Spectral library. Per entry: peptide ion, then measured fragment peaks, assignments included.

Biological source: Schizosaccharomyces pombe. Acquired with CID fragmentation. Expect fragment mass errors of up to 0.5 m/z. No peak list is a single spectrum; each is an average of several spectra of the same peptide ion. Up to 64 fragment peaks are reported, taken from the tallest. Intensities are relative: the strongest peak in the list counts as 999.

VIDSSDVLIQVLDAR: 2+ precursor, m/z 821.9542
246.20 104 y2
361.20 406 y3
474.30 130 y4
573.40 154 y5
617.30 54 b6
683.40 66 y6-H2O
684.50 66
698.50 58 b7-H2O
701.40 435 y6
716.30 143 b7
746.30 48
749.90 53
750.50 46
760.40 44
767.40 46
769.10 62
771.60 79
779.40 50
780.60 69
784.60 61
785.80 78
786.50 142
787.00 135
788.30 53
789.60 69
791.80 66
794.10 77
795.50 192
796.30 56
797.70 58
800.50 93
803.70 189
804.30 129
805.90 75
807.10 59
810.60 91
812.60 93
814.50 178 y7
829.40 43 b8
853.30 43
877.00 52
907.80 51
924.30 73
927.60 307 y8
928.60 72 y8 M+1
938.60 44
942.40 265 b9
951.40 56
985.30 52
1022.50 65
1026.50 77 y9
1052.40 50 b10-H2O
1056.40 43
1070.40 122 b10
1108.40 43
1141.70 77
1158.50 73
1169.40 234 b11
1264.60 71 b12-H2O
1282.60 999 b12
1283.50 173 b12 M+1
1397.60 149 b13
1430.70 56 y13
1468.70 85 b14
Estimated confidence: almost certain, 99%

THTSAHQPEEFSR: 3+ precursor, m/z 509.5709
195.10 85
239.20 238 b2
244.20 41 y2-H2O
262.30 45 y2
309.20 46
318.00 108
322.30 49 b3-H2O
327.00 42
342.80 34
345.40 53
351.40 39
359.40 35
364.30 35
368.20 38
373.10 562
382.60 795 b7²⁺ or y6²⁺
383.30 153
409.40 75
414.50 35
437.70 313
447.10 101 y7²⁺
456.70 122
460.20 38
467.20 43
470.20 133
471.10 37
472.20 83
473.30 68
474.40 90
476.10 115 y12³⁺
477.10 85
478.00 269
480.10 40
483.60 174
485.90 66
486.80 53
489.30 85
491.30 999
492.20 162
495.30 70 b9²⁺
498.10 944 b5
500.10 553
500.90 337
503.70 69
515.40 52 y8²⁺
525.40 103
538.50 103 y4
550.90 55
594.60 219 y10²⁺
599.30 38
614.20 33
617.30 172 b6-H2O
618.20 62 b6-H2O M+1
635.60 238 b6
636.50 163
645.10 968 y11²⁺
667.20 68
718.50 242
745.50 117 b7-H2O
746.30 40
763.70 163
764.50 884 y6
765.50 302 y6 M+1
892.30 55
Estimated confidence: almost certain, 99%

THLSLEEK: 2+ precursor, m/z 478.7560
167.10 31
178.10 27
195.10 153
221.10 44 b2-H2O
222.10 70
239.10 388 b2
240.10 61
258.20 157 y2-H2O
259.20 19
276.20 176 y2
277.20 24
334.20 31 b3-H2O
352.20 192 b3
353.20 23 b3 M+1
387.20 29 y3-H2O
405.10 22 y3
414.30 28
419.30 20
421.10 26
425.30 20
428.30 225 y7²⁺
429.80 26
434.10 24
439.30 65 b4
440.10 19 b4 M+1
443.30 32
445.30 19
446.20 18
448.20 52
452.40 264
456.70 55
457.30 18
460.20 106
461.20 121
462.00 20
466.90 20
469.40 316 p-H2O²⁺
470.30 180
472.30 24
518.30 33 y4
534.30 22 b5-H2O
539.20 17
543.40 38
552.30 28 b5
580.40 25
600.50 23
605.30 344 y5
606.40 63 y5 M+1
609.50 28
628.40 20
645.40 19
653.30 27
657.40 25
663.30 93 b6-H2O
664.40 23 b6-H2O M+1
679.30 37
681.30 303 b6
682.40 67 b6 M+1
700.40 32 y6-H2O
718.40 999 y6
719.40 229 y6 M+1
792.40 19 b7-H2O
810.40 58 b7
811.40 23 b7 M+1
Estimated confidence: almost certain, 99%